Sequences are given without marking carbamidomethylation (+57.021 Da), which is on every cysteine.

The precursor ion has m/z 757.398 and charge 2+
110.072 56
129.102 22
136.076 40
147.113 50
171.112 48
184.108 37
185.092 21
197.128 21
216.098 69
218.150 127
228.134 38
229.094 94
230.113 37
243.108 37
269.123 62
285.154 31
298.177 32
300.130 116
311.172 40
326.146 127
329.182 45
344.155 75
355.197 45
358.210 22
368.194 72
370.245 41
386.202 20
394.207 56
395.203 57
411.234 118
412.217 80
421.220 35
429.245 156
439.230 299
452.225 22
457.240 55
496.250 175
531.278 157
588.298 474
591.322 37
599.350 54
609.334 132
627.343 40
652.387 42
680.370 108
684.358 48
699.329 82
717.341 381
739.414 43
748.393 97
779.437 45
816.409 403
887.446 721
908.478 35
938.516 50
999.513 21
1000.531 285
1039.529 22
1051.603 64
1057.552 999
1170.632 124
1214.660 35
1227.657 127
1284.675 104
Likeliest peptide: AGTGGLGLAVEGPSEAK, 99%
Calculated mass: 1512.7784 Da
Matched intensity: 81%
Bonds covered: 12 of 16
Protein's organism: Homo sapiens
Measured neutral mass: 1512.781 Da
Peaks accounted for: [(129.102, "y1-H2O"), (147.113, "y1"), (171.112, "GL internal"), (185.092, "PS internal"), (216.098, "GTG internal"), (218.150, "y2"), (228.134, "GGL internal"), (230.113, "b3"), (269.123, "b4-H2O"), (285.154, "GGLG internal"), (326.146, "b5-H2O"), (329.182, "y3-H2O"), (344.155, "b5"), (429.245, "a6"), (439.230, "b6-H2O"), (457.240, "b6"), (496.250, "b7-H2O"), (531.278, "y5"), (588.298, "y6"), (599.350, "a8"), (609.334, "b8-H2O"), (627.343, "b8"), (680.370, "b9-H2O"), (684.358, "y15-H2O^2+"), (699.329, "y7-H2O"), (717.341, "y7"), (748.393, "prec-H2O^2+"), (779.437, "b10-H2O"), (816.409, "y8"), (887.446, "y9"), (908.478, "b11-H2O"), (1000.531, "y10"), (1057.552, "y11"), (1170.632, "y12"), (1227.657, "y13"), (1284.675, "y14")]

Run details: Species: Homo sapiens. Conditions of this sample: strain: HCA2-hTert; material: primary fibroblasts; genotype: wild type; treatment: heavy SILAC labeling (13C6 Arg, 13C6 Lys); time: 4 days of labeling; medium: SILAC MEM with 15% dialyzed FBS; setting: confluent quiescent culture; fraction: 4. Precursor fragmentation: HCD.